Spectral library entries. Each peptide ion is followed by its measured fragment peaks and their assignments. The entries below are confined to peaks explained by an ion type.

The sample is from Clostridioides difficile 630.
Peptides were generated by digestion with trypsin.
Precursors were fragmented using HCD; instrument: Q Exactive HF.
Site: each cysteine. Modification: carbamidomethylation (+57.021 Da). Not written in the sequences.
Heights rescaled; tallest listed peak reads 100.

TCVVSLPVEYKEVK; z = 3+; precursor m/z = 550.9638
(102.0555, 14) <Imm-E>
(129.1025, 94) <y1-H2O>
(130.0866, 45) <y1-NH3>
(136.0760, 49) <Imm-Y>
(147.1131, 75) <y1>
(234.0900, 6) <a2>
(246.1815, 17) <y2>
(262.0861, 63) <b2>
(268.1657, 20) <int(VVS-H2O)>
(286.1767, 17) <int(VVS)>
(326.1743, 7) <int(PVE)>
(361.1541, 14) <b3>
(489.2341, 6) <int(PVEY)>
(496.2773, 61) <y8^2+>
(503.3210, 6) <y4>
(617.3300, 7) <int(PVEYK)>
(666.3835, 15) <y5>
(746.3745, 10) <int(PVEYKE)>
(795.4247, 39) <y6>
(894.4932, 24) <y7>
(991.5475, 100) <y8>
(1191.6670, 17) <y10>
Reliability: confident, 99%

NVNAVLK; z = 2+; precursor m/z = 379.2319
(129.1025, 100) <y1-H2O>
(130.0866, 40) <y1-NH3>
(147.1130, 54) <y1>
(186.1240, 93) <a2>
(197.0921, 7) <b2-NH3>
(214.1191, 14) <b2>
(242.1865, 7) <y2-H2O>
(260.1971, 42) <y2>
(285.1555, 45) <int(VNA)>
(359.2666, 11) <y3>
(398.2404, 3) <int(NAVL)>
(430.3051, 14) <y4>
(527.3190, 10) <y5-NH3>
(544.3456, 39) <y5>
(643.4161, 4) <y6>
Reliability: confident, 99%